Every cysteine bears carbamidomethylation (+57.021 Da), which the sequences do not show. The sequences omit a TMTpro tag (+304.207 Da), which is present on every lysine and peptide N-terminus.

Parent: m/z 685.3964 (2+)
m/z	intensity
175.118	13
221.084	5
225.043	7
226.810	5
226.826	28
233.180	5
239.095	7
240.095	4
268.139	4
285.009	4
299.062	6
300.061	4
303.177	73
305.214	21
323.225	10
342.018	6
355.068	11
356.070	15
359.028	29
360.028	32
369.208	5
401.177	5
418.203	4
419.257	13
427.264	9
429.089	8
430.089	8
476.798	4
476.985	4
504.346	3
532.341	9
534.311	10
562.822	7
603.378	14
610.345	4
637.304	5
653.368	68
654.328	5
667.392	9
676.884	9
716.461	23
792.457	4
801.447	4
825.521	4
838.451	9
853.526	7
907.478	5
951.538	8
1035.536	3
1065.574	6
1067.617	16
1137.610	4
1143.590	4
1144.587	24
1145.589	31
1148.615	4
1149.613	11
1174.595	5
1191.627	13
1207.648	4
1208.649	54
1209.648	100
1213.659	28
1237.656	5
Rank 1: NLALHVDGAR 99%
Modifications: only the fixed ones
Elemental formula: C53[13C]7H101N17[15N]2O17
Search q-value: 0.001
Order taken from the database: none
Labelled peaks: y3 (303.177) | b4 (716.461) | tag ion (305.214) | b7 (1067.617) | b3 (603.378) | y1 (175.118) | b1 (419.257) | b7++ (534.311) | b2 (532.341) | precursor-NH3++ (676.884) | b5++ (427.264) | y8 (838.451) | y9 (951.538) | b5 (853.526) | b8++ (562.822) | y6-NH3 (637.304) | y6 (654.328) | y4-NH3 (401.177) | b6++ (476.798) | y4 (418.203) | a5 (825.521) | a2 (504.346)

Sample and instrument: The proteins had been digested by trypsin. Instrument for these spectra: Orbitrap Fusion Lumos.